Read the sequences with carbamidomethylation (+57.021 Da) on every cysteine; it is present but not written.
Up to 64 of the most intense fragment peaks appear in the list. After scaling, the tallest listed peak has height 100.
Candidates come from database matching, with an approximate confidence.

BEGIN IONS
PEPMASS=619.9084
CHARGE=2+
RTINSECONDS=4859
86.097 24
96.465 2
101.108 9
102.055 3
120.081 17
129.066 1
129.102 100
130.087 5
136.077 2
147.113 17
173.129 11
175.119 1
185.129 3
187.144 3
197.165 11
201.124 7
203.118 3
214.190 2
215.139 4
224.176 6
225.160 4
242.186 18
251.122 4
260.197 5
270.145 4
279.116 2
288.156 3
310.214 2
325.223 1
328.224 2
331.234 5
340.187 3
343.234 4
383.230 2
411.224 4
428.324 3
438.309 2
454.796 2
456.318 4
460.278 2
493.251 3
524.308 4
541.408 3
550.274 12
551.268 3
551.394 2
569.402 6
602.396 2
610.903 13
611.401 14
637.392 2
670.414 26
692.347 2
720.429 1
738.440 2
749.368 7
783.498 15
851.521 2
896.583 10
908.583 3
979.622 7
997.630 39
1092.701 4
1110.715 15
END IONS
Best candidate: KLTILPLEAIK
Chance of being right: 99%
Mods: none
Precursor mass error: +1.0 ppm
Matched intensity: 79%
Bond coverage: 9 of 10
From protein: F-ATPase gamma subunit (WBGene00304829, A0A8R1Z6L0)
Protein positions: 201-211
Protein's organism: Pristionchus pacificus
Stretches of unproven order: P6-L7
Labelled peaks: 147.113 is y1, 260.197 is y2, 331.234 is y3, 460.278 is y4, 670.414 is y6, 783.498 is y7, 896.583 is y8, 997.630 is y9, 1110.715 is y10, 242.186 is b2, 343.234 is b3, 456.318 is b4, 569.402 is b5, 908.583 is b8, 454.796 is b8^2+, 979.622 is b9, 1092.701 is b10, 129.102 is y1-18, 130.087 is y1-17, 224.176 is b2-18, 225.160 is b2-17, 325.223 is b3-18, 438.309 is b4-18, 551.394 is b5-18, 101.108 is a1, 214.190 is a2, 428.324 is a4, 541.408 is a5, 610.903 is parent-18^2+, 611.401 is parent-17^2+, 185.129 is internal AI, 187.144 is internal LT-28, 215.139 is internal LT, 310.214 is internal LTI-18, 328.224 is internal LTI, 340.187 is internal PLE, 411.224 is internal PLEA, 524.308 is internal PLEAI, 86.097 is imm L/I, 102.055 is imm E

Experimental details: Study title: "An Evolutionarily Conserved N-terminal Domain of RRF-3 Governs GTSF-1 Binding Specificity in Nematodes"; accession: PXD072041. The study's record names Caenorhabditis briggsae and Pristionchus pacificus. The sample: material: whole animals (gravid adults); genotype: wild type; treatment: IgG control (rabbit IgG); time: adult; extract: immunoprecipitation. Protease for the digest: trypsin. Spectra were acquired by HCD fragmentation; the instrument was Q Exactive Plus.